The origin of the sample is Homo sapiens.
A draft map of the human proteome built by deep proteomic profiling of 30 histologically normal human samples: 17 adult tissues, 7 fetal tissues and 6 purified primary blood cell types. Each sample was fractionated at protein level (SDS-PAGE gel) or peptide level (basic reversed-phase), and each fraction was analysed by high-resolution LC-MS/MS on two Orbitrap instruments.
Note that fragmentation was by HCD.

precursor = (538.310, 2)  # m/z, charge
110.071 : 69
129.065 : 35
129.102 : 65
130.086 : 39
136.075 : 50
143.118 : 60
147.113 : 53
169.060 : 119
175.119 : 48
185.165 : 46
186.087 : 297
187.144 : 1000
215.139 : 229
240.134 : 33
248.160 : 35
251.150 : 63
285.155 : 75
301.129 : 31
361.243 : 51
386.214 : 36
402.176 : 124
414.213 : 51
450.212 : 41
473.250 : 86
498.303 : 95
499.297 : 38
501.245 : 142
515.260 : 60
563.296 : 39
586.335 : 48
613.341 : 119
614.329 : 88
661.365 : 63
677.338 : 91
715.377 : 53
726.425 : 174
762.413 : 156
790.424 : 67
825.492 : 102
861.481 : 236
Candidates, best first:
* TIVTYHLTK - confident
PTMs: none; Chemical formula: C50H82N12O14; Matched intensity: 62%; Cleavages seen: 7 of 8; Protein's organism: Homo sapiens
Fragment matches:
147.113 → y1
248.160 → y2
361.243 → y3
498.303 → y4
661.365 → y5
762.413 → y6
861.481 → y7
215.139 → b2
715.377 → b6
129.102 → y1-H2O
130.086 → y1-NH3
187.144 → a2
251.150 → internal HL
301.129 → internal YH
402.176 → internal TYH
414.213 → internal YHL
501.245 → internal VTYH
515.260 → internal TYHL
110.071 → imm(H)
136.075 → imm(Y)